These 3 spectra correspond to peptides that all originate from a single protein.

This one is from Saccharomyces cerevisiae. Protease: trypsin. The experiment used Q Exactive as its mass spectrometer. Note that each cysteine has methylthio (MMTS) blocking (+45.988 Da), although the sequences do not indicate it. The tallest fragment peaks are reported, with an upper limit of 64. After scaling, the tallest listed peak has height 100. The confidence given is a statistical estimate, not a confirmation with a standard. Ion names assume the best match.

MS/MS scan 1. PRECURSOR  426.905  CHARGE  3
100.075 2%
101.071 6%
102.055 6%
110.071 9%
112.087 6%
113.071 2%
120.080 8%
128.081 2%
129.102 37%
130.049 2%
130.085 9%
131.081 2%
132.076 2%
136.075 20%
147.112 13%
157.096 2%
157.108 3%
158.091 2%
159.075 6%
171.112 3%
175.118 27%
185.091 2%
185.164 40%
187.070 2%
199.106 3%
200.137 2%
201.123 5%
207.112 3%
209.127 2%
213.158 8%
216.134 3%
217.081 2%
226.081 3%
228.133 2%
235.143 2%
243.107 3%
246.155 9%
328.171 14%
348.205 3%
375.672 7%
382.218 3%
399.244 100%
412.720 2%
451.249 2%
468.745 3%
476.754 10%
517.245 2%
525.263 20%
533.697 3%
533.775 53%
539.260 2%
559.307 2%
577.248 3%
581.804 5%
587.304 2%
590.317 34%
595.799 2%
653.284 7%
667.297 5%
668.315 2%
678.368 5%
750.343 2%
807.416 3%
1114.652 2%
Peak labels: 101.071 immonium Q | 102.055 immonium E | 110.071 immonium H | 112.087 immonium R-NH3 | 157.108 y1-H2O | 158.091 y1-NH3 | 175.118 y1 | 185.164 a2 | 200.137 internal-LN-CO | 213.158 b2 | 228.133 internal-LN | 243.107 internal-NQ | 348.205 y5^2 | 451.249 y3-NH3 | 476.754 y7^2 | 525.263 y8-NH3^2 | 533.775 y8^2 | 581.804 y9-NH3^2 | 590.317 y9^2 | 678.368 y5-NH3 | 807.416 y6-NH3
Top candidate: VLNQENIHRR
Confidence in the match: 0.99

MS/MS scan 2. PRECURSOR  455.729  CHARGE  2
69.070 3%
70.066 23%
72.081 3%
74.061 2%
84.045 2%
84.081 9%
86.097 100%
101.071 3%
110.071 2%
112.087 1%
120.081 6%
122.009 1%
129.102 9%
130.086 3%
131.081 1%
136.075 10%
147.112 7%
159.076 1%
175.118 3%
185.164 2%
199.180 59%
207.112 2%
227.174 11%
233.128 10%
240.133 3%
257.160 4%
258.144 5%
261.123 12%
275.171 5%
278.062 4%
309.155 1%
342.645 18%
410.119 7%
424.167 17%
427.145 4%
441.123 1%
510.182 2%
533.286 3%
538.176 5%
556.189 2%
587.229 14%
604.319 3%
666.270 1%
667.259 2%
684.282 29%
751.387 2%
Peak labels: 70.066 immonium P | 84.045 immonium Q-NH3 | 84.081 immonium K-NH3 | 86.097 immonium L/I | 101.071 immonium Q | 129.102 y1-H2O | 130.086 y1-NH3 | 136.075 immonium Y | 147.112 y1 | 199.180 a2 | 227.174 b2 | 233.128 internal-PY-CO | 257.160 y2-H2O | 258.144 y2-NH3 | 261.123 internal-PY | 275.171 y2 | 278.062 internal-CQ | 342.645 y5^2 | 410.119 internal-PYC | 424.167 y3 | 441.123 internal-YCQ | 538.176 internal-PYCQ | 587.229 y4 | 667.259 y5-NH3 | 684.282 y5
Top candidate: IIPYCQK
Confidence in the match: 0.99

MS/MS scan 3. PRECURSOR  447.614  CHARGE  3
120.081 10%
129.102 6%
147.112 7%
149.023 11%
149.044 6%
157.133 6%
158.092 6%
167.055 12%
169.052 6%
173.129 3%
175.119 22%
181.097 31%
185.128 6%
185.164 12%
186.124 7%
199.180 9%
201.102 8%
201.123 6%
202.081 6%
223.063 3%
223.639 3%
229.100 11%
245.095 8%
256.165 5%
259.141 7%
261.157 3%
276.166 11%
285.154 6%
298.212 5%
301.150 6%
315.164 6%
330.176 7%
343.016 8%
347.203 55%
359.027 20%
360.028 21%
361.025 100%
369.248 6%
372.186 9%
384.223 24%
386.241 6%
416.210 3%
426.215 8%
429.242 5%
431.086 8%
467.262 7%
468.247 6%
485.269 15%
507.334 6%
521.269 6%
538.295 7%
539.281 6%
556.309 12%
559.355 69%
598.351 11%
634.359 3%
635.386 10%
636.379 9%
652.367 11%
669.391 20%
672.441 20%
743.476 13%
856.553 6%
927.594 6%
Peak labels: 157.133 internal-AL-CO | 158.092 y1-NH3 | 173.129 a2 | 175.119 y1 | 185.128 internal-AL | 201.123 b2 | 202.081 internal-SN | 223.639 y4^2 | 256.165 internal-ALA | 259.141 y2-NH3 | 276.166 y2 | 285.154 internal-NVA | 298.212 internal-LAL | 301.150 internal-SNV | 315.164 b3 | 330.176 y3-NH3 | 347.203 y3 | 369.248 internal-ALAL | 372.186 internal-SNVA | 429.242 y4-NH3 | 467.262 b5-H2O | 468.247 b5-NH3 | 485.269 b5 | 559.355 y5 | 598.351 b6 | 652.367 b7-NH3 | 669.391 b7 | 672.441 y6 | 743.476 y7 | 856.553 y8 | 927.594 y9
Top candidate: LSNVALALIVATR
Confidence in the match: 0.99

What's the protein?
Clathrin heavy chain (CHC1, P22137).